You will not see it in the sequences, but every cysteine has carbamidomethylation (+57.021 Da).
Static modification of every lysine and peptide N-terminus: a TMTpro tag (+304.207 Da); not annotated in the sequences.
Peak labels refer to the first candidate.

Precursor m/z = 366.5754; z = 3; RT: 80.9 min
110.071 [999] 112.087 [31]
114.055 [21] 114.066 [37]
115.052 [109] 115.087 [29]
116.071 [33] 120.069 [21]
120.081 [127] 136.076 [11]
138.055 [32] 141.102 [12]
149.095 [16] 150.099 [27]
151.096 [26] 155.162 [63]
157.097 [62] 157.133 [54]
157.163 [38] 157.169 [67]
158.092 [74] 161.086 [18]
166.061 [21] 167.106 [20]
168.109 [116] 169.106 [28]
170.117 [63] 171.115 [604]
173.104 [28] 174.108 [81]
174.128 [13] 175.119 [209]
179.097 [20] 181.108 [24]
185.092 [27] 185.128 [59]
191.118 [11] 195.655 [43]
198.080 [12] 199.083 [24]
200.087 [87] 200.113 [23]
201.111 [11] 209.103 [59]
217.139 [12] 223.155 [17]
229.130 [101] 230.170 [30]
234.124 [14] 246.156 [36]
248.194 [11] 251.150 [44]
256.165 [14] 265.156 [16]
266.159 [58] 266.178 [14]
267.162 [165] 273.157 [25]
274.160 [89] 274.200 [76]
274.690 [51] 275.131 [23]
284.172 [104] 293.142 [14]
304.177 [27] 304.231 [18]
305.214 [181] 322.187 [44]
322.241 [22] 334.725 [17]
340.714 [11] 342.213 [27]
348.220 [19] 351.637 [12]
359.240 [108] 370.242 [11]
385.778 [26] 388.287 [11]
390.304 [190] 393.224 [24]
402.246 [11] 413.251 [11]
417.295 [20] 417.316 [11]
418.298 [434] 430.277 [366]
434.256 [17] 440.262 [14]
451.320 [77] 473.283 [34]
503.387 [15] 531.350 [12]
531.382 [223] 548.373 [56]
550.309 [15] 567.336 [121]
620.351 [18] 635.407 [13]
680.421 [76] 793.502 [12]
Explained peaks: {"immonium H": 110.07, "immonium R-NH3": 112.09, "int. AL-CO": 157.13, "y1-NH3": 158.09, "y1": 175.12, "int. HA-CO": 181.11, "int. AL": 185.13, "int. HA": 209.10, "int. LH-CO": 223.16, "y2-NH3": 229.13, "y2": 246.16, "int. LH": 251.15, "int. ALA": 256.17, "y5 2+": 284.17, "intact tag": 305.21, "int. LHA": 322.19, "b3 2+": 334.73, "y6 2+": 340.71, "y3-NH3": 342.21, "y3": 359.24, "b4 2+": 370.24, "a1": 390.30, "int. HALA": 393.22, "y4-NH3": 413.25, "b1": 418.30, "y4": 430.28, "a2": 503.39, "b2": 531.38, "y5-NH3": 550.31, "y5": 567.34, "y6": 680.42}
Hits: {"LLHALAR": "low, 55%", "ILHALAR": "very low, 35%", "LLHAIAR": "very low, 5%"}
These differ only by I and L, which have the same mass.

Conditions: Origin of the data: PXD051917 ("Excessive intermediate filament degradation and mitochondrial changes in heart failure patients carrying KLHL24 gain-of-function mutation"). The sample material stems from Homo sapiens. Proteolysis: trypsin. Instrument: Orbitrap Exploris 480, HCD.